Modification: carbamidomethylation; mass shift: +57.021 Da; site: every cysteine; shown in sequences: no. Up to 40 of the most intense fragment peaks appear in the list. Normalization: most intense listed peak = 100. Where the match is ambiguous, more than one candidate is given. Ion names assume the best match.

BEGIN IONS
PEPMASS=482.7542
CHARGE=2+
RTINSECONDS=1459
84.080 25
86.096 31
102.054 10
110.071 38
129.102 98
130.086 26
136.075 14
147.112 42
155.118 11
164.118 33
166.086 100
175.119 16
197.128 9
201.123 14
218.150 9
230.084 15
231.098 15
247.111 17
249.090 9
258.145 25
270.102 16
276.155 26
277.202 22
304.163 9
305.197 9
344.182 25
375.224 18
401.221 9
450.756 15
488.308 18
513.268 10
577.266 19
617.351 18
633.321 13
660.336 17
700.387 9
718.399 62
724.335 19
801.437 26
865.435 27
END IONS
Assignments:
147.11  y1+ +K
276.16  y2+ +E
375.22  y3+ +V
488.31  y4+ +L
617.35  y5+ +E
718.40  y6+ +T
865.44  y7+ +M[Oxidation]
247.11  b2+ +VM[Oxidation]
129.10  y1-H2O+
130.09  y1-NH3+
258.15  y2-H2O+
700.39  y6-H2O+
801.44  y7-CH4SO+
450.76  precursor-CH4SO++
344.18  internal-TEL
84.08  imm K-NH3
86.10  imm L/I
102.05  imm E
Suggested sequence: VM[Oxidation]TELVEK (prob. 0.99)
Molecular formula: C41H73N9O15S | Monoisotopic mass: 963.4947 Da | Intensity explained: 55% | Cleavages seen: 7 of 7 | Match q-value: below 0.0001 | Neutral mass: 963.494 Da

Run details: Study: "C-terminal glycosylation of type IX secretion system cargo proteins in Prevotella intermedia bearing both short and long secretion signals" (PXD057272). Source organism: Prevotella intermedia ATCC 25611 = DSM 20706. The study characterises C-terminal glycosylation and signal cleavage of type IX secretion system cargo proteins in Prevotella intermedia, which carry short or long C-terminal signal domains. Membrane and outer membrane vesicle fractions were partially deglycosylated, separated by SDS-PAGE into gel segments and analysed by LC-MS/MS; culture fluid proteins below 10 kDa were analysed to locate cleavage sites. Sample details: strain: ATCC 25611; medium: brain-heart infusion and tryptic soy broth with hemin, vitamin K and cysteine; time: 24 h growth. Digestion protease: trypsin. These spectra were measured on Orbitrap Fusion Lumos.